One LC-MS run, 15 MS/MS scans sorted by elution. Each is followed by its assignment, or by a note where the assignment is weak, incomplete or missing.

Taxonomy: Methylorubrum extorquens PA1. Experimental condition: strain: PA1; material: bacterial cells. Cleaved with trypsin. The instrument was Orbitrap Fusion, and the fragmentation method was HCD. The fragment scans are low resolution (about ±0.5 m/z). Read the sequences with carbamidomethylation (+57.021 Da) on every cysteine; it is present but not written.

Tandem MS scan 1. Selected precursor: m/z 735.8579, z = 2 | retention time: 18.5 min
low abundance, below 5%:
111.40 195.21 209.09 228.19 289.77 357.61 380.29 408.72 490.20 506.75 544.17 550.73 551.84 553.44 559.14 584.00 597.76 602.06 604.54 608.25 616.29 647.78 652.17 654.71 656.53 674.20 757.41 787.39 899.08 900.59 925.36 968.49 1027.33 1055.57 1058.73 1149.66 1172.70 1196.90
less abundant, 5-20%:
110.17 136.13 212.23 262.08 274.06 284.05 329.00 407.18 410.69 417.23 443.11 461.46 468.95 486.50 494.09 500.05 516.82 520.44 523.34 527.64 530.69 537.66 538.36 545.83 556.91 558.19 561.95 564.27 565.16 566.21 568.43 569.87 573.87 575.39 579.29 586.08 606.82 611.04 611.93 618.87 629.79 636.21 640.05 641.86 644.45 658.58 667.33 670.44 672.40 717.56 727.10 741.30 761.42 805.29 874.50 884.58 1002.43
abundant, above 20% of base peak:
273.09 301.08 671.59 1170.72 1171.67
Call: HYPAQLSGGEQQR
Probability: 0.85
Calculated monoisotopic mass: 1469.7011 Da; Measured neutral mass: 1469.701 Da
Peak labels:
ion	m/z
immonium Y	136.13
a_2	273.09
b_2	301.08
b_3-H2O	380.29
b_5-H2O	579.29
y_11^2	586.08
y_12-H2O^2	658.58
y_12^2	667.33
y_7	761.42
y_8	874.50
y_10-H2O	1055.57
y_11	1170.72
y_11 13C	1171.67

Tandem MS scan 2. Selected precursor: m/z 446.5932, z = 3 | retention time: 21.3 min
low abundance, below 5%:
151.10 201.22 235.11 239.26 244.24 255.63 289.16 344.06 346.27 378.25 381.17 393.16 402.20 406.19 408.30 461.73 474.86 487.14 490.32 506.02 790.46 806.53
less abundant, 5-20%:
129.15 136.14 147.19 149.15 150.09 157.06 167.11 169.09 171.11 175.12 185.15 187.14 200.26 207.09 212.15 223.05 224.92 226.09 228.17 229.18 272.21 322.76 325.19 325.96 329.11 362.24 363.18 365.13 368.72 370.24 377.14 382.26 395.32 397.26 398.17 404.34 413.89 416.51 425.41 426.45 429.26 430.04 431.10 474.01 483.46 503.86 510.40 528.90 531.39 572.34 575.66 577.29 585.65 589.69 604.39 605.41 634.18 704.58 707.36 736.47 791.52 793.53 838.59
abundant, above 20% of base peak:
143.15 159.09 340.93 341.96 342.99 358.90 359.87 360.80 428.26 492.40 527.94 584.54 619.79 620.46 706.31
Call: VALAQPARPASTR
Probability: 0.98
Calculated monoisotopic mass: 1336.7575 Da; Measured neutral mass: 1336.758 Da
Peak labels:
ion	m/z
a_2	143.15
b_2	171.11
y_1	175.12
y_8^2	428.26
y_9^2	492.40
y_10^2	527.94
y_11^2	584.54
y_12^2	619.79

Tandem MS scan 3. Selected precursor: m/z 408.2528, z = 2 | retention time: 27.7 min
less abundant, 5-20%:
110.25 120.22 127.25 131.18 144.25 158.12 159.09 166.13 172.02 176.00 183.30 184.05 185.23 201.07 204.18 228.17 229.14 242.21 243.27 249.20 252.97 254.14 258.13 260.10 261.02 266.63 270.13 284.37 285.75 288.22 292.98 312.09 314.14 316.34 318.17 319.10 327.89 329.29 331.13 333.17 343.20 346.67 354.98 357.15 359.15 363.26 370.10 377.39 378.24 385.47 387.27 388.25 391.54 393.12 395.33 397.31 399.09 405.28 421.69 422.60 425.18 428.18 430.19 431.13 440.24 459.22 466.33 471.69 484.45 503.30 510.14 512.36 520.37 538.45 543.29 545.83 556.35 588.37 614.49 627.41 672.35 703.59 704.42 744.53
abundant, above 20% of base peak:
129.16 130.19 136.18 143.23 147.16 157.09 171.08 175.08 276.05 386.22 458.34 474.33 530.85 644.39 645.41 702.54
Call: LGGGTVALK
Probability: 0.98
Calculated monoisotopic mass: 814.4913 Da; Measured neutral mass: 814.491 Da
Peak labels:
ion	m/z
y_1-H2O	129.16
a_2	143.23
y_1	147.16
b_2	171.08
b_3	228.17
y_2-H2O	242.21
y_2	260.10
y_3	331.13
b_5	386.22
b_5 13C	387.27
y_4	430.19
b_7	556.35
y_6	588.37
y_7-H2O	627.41
y_7	645.41
y_8	702.54
y_8 13C	703.59

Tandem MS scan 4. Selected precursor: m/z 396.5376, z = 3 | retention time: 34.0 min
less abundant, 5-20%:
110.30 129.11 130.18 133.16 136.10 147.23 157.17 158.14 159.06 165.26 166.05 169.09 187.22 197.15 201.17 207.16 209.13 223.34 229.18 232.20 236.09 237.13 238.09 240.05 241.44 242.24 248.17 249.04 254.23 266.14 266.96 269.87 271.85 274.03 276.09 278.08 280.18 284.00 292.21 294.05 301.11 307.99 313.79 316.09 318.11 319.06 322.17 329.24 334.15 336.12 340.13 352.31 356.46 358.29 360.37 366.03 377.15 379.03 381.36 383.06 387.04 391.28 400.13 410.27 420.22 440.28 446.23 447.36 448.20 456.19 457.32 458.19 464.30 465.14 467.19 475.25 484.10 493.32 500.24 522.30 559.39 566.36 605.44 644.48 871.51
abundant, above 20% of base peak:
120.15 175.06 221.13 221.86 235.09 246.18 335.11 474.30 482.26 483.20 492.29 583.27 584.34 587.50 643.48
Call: none found
Measured neutral mass: 1186.591 Da

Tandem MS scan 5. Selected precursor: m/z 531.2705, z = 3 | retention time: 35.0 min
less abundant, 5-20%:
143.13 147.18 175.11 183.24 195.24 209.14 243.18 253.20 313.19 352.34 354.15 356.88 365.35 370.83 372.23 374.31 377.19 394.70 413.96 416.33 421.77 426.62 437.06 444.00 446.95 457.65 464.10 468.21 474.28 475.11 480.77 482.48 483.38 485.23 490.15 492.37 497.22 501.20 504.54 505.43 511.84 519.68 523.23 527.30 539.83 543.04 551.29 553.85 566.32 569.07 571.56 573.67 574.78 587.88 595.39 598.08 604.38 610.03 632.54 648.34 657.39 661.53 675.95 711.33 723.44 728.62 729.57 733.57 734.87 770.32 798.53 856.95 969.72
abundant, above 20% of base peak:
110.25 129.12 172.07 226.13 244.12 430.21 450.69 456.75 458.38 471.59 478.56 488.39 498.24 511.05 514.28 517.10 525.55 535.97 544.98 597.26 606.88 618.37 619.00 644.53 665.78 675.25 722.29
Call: no confident match
Measured neutral mass: 1590.790 Da

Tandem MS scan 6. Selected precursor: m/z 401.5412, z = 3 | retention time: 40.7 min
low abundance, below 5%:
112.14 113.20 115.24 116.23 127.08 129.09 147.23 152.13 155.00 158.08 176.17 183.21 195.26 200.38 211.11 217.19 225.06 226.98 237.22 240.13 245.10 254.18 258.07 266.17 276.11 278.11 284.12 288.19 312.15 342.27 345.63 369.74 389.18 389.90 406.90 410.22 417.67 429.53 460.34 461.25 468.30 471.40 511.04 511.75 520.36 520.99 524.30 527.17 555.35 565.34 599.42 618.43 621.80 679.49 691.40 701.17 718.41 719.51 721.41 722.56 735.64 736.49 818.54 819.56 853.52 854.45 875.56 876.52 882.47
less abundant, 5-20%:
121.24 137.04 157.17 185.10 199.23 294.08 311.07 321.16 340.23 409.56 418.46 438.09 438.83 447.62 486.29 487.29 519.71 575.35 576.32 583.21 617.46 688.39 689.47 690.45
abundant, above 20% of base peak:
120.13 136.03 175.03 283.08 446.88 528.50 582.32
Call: FYGPRPFYR
Probability: 0.95
Calculated monoisotopic mass: 1201.6033 Da; Measured neutral mass: 1201.602 Da
Peak labels:
ion	m/z
immonium F	120.13
immonium Y	136.03
y_1-H2O	157.17
y_1	175.03
a_2	283.08
y_6^2	418.46
y_7^2	446.88
y_8^2	528.50
y_4	582.32
y_4 13C	583.21
b_6	718.41
b_6 13C	719.51

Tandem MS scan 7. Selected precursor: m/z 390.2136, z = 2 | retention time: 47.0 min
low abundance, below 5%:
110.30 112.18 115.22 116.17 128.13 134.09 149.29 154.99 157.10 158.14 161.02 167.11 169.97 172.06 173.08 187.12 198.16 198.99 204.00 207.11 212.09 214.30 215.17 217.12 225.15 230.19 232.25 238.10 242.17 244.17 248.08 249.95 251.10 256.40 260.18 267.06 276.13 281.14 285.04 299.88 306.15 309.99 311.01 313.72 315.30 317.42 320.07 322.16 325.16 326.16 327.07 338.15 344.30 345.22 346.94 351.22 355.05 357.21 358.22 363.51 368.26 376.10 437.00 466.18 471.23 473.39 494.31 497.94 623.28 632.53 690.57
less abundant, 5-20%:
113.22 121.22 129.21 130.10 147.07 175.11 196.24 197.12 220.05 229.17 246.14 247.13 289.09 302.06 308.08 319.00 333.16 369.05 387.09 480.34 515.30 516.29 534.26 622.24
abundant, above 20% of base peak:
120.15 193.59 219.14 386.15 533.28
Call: FVFPGGR
Probability: 0.95
Calculated monoisotopic mass: 778.4126 Da; Measured neutral mass: 778.413 Da
Peak labels:
ion	m/z
y_1	175.11
y_4^2	193.59
a_2	219.14
b_2-H2O	229.17
b_2	247.13
y_3	289.09
y_4	386.15
y_4 13C	387.09
y_5	533.28
y_5 13C	534.26

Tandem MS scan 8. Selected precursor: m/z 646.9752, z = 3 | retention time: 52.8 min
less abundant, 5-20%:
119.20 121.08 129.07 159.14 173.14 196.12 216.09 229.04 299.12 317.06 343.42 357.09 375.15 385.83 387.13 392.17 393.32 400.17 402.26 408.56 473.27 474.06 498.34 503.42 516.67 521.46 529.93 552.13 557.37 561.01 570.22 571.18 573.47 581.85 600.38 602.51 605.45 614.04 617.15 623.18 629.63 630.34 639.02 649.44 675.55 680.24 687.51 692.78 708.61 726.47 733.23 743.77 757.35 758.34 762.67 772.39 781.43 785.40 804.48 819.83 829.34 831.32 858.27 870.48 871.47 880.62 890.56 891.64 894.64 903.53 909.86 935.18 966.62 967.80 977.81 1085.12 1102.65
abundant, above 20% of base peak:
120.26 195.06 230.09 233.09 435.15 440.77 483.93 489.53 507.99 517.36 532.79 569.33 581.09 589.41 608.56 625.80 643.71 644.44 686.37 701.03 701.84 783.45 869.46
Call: unidentified
Measured neutral mass: 1937.904 Da

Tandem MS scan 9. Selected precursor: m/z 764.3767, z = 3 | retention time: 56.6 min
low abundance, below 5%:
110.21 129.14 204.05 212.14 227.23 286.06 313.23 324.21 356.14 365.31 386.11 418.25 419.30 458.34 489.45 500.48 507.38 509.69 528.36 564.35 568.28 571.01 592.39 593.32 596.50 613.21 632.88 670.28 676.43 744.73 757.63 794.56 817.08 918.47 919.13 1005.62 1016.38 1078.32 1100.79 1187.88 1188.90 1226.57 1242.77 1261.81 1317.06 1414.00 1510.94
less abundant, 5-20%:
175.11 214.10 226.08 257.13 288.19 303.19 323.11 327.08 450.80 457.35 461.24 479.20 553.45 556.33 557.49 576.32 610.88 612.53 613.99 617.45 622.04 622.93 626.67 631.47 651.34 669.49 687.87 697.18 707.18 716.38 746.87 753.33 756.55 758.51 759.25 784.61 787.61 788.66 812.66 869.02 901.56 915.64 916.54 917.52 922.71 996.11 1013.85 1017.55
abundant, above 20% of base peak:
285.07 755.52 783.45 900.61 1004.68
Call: none found
Measured neutral mass: 2290.108 Da

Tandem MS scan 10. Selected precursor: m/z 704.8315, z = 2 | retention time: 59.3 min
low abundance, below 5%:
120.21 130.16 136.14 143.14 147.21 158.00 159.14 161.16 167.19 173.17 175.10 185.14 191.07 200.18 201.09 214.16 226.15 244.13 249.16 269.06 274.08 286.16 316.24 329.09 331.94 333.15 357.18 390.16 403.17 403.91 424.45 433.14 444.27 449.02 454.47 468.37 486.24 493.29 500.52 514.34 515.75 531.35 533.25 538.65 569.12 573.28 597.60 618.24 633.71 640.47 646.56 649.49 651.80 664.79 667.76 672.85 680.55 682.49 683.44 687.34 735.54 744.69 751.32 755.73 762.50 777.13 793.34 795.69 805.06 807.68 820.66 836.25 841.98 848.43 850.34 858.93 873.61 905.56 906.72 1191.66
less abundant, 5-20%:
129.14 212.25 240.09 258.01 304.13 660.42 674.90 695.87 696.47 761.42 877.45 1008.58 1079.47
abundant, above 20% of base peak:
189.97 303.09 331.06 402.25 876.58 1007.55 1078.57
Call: no peptide assigned
Measured neutral mass: 1407.648 Da

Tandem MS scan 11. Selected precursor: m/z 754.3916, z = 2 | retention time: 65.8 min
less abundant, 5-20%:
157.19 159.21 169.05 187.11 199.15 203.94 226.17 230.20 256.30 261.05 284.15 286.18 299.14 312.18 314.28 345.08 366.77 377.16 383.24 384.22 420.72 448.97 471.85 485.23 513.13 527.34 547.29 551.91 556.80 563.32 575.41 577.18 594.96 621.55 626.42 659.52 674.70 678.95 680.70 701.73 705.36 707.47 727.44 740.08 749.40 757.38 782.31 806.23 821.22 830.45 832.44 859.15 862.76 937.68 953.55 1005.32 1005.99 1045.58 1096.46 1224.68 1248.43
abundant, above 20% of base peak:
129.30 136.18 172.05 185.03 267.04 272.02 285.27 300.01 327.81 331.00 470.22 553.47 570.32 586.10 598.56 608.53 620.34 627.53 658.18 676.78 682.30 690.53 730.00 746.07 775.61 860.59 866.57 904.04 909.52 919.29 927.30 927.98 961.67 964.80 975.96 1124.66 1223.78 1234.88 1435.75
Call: none found
Measured neutral mass: 1506.769 Da

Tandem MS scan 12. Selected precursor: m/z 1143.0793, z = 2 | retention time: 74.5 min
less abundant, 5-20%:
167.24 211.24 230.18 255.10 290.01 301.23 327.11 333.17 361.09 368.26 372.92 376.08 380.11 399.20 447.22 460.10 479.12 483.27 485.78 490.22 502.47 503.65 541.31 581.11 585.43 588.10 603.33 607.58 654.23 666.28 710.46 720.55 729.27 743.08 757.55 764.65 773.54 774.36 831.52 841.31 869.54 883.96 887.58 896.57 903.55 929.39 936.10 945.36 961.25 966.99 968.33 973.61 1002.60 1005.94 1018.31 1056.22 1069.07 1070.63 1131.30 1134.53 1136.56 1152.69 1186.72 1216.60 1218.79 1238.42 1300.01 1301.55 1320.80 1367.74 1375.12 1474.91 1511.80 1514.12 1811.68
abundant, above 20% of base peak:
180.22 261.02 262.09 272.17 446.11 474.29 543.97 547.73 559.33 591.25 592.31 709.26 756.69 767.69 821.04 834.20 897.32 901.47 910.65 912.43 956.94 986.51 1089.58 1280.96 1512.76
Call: unknown
Measured neutral mass: 2284.144 Da

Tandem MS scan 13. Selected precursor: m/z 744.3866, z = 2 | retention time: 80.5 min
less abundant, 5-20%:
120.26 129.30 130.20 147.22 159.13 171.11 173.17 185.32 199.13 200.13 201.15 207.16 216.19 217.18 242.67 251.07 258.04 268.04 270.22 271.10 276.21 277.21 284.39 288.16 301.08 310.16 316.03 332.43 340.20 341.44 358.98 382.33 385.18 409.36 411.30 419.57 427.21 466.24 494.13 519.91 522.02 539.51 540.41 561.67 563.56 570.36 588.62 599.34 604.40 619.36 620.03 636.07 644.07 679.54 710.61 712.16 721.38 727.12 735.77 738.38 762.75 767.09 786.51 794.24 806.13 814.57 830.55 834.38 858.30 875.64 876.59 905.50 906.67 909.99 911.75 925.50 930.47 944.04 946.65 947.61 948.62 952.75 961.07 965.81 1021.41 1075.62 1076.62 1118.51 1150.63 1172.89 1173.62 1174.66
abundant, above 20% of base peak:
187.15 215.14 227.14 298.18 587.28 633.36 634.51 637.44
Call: DVTPEAIEPLFEK
Probability: 0.99
Calculated monoisotopic mass: 1486.7555 Da; Measured neutral mass: 1486.759 Da
Peak labels:
ion	m/z
immonium F	120.26
y_1	147.22
a_2	187.15
b_2	215.14
y_2	276.21
a_3	288.16
b_3-H2O	298.18
b_3	316.03
a_4	385.18
y_10^2	587.28
y_5	633.36
y_11^2	637.44
y_7	875.64
y_8	946.65
y_8 13C	947.61
y_9	1075.62
y_9 13C	1076.62
y_10	1172.89

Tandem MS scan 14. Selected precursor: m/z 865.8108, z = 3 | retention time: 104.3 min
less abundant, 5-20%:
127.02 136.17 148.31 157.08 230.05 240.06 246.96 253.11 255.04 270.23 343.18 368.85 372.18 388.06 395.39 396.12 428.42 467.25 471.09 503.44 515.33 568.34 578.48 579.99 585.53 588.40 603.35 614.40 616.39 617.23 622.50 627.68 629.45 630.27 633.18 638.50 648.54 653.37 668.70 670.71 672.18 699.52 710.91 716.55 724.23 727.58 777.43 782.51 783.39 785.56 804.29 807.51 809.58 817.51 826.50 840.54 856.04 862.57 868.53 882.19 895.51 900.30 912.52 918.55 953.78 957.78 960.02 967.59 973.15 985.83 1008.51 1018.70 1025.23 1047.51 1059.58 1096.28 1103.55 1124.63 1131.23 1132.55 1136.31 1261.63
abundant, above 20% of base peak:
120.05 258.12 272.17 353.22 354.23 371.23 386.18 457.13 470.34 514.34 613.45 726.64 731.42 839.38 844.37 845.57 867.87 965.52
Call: AAYTLGATIPGIEQADAILIVGANPR
Probability: 0.90
Calculated monoisotopic mass: 2594.4068 Da; Measured neutral mass: 2594.411 Da
Peak labels:
ion	m/z
immonium Y	136.17
y_2	272.17
y_3	386.18
y_4	457.13
y_5	514.34
y_5 13C	515.33
y_6	613.45
y_6 13C	614.40
b_7-H2O or b_13^2	630.27
y_7	726.64
y_7 13C	727.58
b_8-H2O	731.42
y_8	839.38
y_8 13C	840.54
b_9	862.57
y_17^2	867.87

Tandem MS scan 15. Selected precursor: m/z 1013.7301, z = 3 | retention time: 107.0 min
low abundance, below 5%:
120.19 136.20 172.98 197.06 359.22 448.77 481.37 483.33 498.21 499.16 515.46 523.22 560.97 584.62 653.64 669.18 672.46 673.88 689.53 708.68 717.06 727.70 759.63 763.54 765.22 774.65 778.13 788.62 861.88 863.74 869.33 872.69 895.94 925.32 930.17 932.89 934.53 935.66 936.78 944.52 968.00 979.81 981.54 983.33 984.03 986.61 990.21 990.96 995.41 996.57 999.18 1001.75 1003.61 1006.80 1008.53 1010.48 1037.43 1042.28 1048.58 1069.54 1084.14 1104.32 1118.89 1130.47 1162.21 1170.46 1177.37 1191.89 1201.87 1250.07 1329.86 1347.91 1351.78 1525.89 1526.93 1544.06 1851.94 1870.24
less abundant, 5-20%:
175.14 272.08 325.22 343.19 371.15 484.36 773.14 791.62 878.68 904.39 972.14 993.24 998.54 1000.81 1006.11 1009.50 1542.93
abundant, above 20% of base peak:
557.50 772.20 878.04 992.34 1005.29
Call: not identified
Measured neutral mass: 3038.168 Da